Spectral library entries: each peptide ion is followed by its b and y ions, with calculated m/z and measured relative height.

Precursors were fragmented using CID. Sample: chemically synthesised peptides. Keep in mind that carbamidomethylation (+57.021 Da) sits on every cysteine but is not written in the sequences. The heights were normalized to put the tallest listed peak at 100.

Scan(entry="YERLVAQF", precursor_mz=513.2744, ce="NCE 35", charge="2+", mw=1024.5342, x=[166.086, 293.113, 294.145, 331.187, 365.182, 366.706, 367.221, 430.735, 449.214, 464.250, 562.298, 577.334, 661.367, 732.404, 733.436, 860.462, 862.478], intensity=[21, 7, 14, 1, 29, 9, 5, 100, 7, 4, 8, 4, 81, 43, 26, 63, 2], assignment=["y1", "b2", "y2", "b5++", "y3", "b6++", "y6++", "b7++", "b3", "y4", "b4", "y5", "b5", "b6", "y6", "b7", "y7"])

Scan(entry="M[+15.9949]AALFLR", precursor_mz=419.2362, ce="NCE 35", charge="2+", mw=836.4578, x=[175.119, 219.080, 274.681, 288.203, 290.117, 310.200, 345.719, 403.201, 435.271, 548.355, 550.269, 619.393, 663.353, 690.430], intensity=[9, 69, 2, 23, 43, 2, 1, 24, 58, 91, 7, 100, 7, 12], assignment=["y1", "b2", "y4++", "y2", "b3", "y5++", "y6++", "b4", "y3", "y4", "b5", "y5", "b6", "y6"])

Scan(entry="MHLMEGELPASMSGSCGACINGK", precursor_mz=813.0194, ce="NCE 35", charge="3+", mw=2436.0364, x=[269.107, 318.177, 350.151, 382.191, 431.261, 440.194, 471.215, 483.710, 512.221, 513.231, 519.741, 555.260, 555.737, 591.292, 598.776, 621.257, 642.274, 662.329, 664.296, 664.773, 699.295, 700.292, 707.812, 719.350, 736.323, 748.818, 779.839, 805.360, 828.338, 859.854, 869.881, 879.381, 888.365, 898.392, 923.883, 941.422, 962.914, 966.413, 1003.898, 1023.435, 1028.434, 1060.441, 1084.976, 1109.512, 1110.467, 1117.462, 1145.973, 1196.544, 1241.507, 1327.584, 1328.539, 1414.616, 1471.638, 1496.629, 1558.670, 1718.700], intensity=[3, 25, 1, 4, 14, 9, 2, 5, 6, 4, 2, 2, 14, 47, 18, 6, 7, 11, 39, 39, 14, 6, 29, 48, 16, 76, 42, 8, 11, 39, 1, 26, 16, 3, 64, 67, 2, 20, 39, 42, 4, 100, 6, 18, 43, 71, 13, 8, 6, 9, 9, 4, 3, 2, 2, 1], assignment=["b2", "y3", "b6++", "b3", "y4", "y8++", "b8++", "y9++", "y10++", "b4", "b9++", "b10++", "y11++", "y5", "b11++", "y12++", "b5", "y6", "b12++", "y13++", "b6", "y14++", "b13++", "y7", "b14++", "y15++", "b15++", "y16++", "b7", "b16++", "y17++", "y8", "b17++", "y18++", "b18++", "b8", "y19++", "y9", "b19++", "y10", "y20++", "b20++", "y21++", "b10", "y11", "b21++", "b22++", "b11", "y12", "b12", "y13", "b13", "b14", "y15", "b15", "b16"])

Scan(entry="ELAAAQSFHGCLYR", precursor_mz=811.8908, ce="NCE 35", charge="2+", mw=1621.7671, x=[243.134, 314.171, 338.182, 385.208, 451.266, 456.245, 476.727, 478.235, 506.746, 520.243, 584.272, 584.304, 611.297, 619.790, 643.303, 655.309, 668.318, 671.336, 690.828, 747.370, 805.377, 818.404, 952.446, 955.463, 1012.485, 1039.478, 1167.536, 1172.515, 1238.573, 1285.599, 1309.611, 1380.648, 1448.663, 1493.732], intensity=[1, 6, 7, 5, 8, 4, 1, 1, 1, 5, 12, 12, 18, 24, 2, 51, 95, 4, 51, 18, 62, 2, 44, 41, 9, 100, 56, 6, 39, 7, 13, 6, 12, 1], assignment=["b2", "b3", "y2", "b4", "y3", "b5", "y7++", "b9++", "b10++", "y8++", "y9++", "b6", "y4", "y10++", "b12++", "y11++", "y5", "b7", "y12++", "y13++", "y6", "b8", "y7", "b9", "b10", "y8", "y9", "b11", "y10", "b12", "y11", "y12", "b13", "y13"])

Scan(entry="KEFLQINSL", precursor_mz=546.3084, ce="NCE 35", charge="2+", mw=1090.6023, x=[219.134, 258.145, 259.652, 323.682, 333.177, 380.224, 405.213, 437.245, 446.261, 480.761, 518.297, 574.320, 646.356, 687.404, 759.440, 834.472, 873.483, 960.515, 963.515], intensity=[19, 5, 1, 1, 29, 1, 18, 3, 44, 62, 49, 33, 95, 12, 100, 6, 40, 21, 1], assignment=["y2", "b2", "b4++", "b5++", "y3", "b6++", "b3", "b7++", "y4", "b8++", "b4", "y5", "b5", "y6", "b6", "y7", "b7", "b8", "y8"])

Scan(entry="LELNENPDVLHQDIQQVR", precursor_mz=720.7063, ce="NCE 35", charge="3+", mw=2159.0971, x=[243.134, 274.187, 322.198, 356.218, 379.711, 402.246, 470.261, 512.270, 530.305, 599.304, 618.346, 637.822, 643.389, 675.860, 701.852, 713.346, 758.416, 759.365, 781.408, 810.399, 845.929, 879.936, 886.474, 902.950, 925.426, 959.492, 993.500, 1023.533, 1024.495, 1136.617, 1137.579, 1235.686, 1274.638, 1447.765, 1517.723, 1630.807], intensity=[13, 3, 1, 9, 1, 1, 4, 12, 29, 6, 11, 2, 5, 7, 2, 4, 15, 3, 39, 2, 12, 1, 9, 48, 3, 100, 2, 9, 7, 2, 2, 1, 1, 1, 1, 1], assignment=["b2", "y2", "y5++", "b3", "y6++", "y3", "b4", "y8++", "y4", "b5", "y10++", "b11++", "y5", "y11++", "b12++", "b6", "y6", "b13++", "y13++", "b7", "y14++", "b15++", "y7", "y15++", "b8", "y16++", "b17++", "y8", "b9", "y9", "b10", "y10", "b11", "y12", "b13", "b14"])

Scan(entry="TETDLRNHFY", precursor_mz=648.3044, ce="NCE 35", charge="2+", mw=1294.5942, x=[182.081, 231.098, 329.150, 332.145, 425.222, 447.172, 466.208, 482.735, 484.233, 533.259, 557.767, 560.256, 580.251, 597.781, 716.357, 736.353, 830.400, 849.437, 964.464, 967.459, 1065.511, 1114.528], intensity=[1, 5, 12, 1, 9, 4, 5, 2, 41, 23, 100, 1, 3, 2, 5, 5, 6, 14, 3, 33, 9, 1], assignment=["y1", "b2", "y2", "b3", "y6++", "b4", "y3", "y7++", "b8++", "y8++", "b9++", "b5", "y4", "y9++", "b6", "y5", "b7", "y6", "y7", "b8", "y8", "b9"])

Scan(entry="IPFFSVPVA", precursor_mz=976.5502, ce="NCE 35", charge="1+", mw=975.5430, x=[286.176, 358.213, 385.245, 505.281, 592.313, 619.345, 691.381, 766.413, 788.434, 887.503], intensity=[1, 2, 6, 5, 5, 1, 100, 1, 1, 12], assignment=["y3", "b3", "y4", "b4", "b5", "y6", "b6", "y7", "b7", "b8"])